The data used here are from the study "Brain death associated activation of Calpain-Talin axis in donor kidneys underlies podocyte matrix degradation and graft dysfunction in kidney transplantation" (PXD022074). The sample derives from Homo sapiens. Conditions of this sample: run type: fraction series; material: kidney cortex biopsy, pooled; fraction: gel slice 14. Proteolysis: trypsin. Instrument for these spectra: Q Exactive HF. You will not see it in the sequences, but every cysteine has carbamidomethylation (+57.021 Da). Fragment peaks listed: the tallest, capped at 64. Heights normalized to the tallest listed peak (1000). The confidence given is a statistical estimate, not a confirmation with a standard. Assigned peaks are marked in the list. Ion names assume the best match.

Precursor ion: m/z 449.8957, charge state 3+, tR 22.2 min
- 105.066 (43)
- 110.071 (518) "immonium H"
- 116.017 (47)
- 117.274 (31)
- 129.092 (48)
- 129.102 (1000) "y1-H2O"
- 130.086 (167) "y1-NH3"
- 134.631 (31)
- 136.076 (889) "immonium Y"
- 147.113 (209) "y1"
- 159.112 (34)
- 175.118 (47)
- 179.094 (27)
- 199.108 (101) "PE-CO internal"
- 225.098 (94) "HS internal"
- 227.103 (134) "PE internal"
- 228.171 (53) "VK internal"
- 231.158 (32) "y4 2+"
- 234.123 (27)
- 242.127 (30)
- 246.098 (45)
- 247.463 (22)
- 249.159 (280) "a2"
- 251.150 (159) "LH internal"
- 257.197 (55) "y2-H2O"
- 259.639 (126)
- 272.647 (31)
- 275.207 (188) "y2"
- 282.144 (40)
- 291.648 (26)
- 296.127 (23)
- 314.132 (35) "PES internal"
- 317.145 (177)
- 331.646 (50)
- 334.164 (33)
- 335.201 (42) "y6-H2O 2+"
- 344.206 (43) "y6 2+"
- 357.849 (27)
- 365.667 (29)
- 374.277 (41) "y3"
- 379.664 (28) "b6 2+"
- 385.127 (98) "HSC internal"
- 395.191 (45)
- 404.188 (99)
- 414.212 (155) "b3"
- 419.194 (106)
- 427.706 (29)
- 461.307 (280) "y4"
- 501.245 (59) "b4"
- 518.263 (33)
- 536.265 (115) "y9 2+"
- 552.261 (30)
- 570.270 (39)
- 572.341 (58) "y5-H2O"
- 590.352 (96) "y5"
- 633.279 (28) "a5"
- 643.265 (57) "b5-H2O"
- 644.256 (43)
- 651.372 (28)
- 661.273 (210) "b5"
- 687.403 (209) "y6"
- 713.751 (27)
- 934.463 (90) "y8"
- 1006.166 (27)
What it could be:
- YLHSCPESVKK	0.99
PTMs: only the fixed ones
Molecular formula: C59H94N16O18S
Error: -0.0 ppm
Explained intensity: 79%
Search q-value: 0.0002
Source protein: 5'-nucleotidase domain-containing protein 1 (NT5DC1, Q5TFE4)
Protein positions: 193-203
Measured neutral mass: 1346.665 Da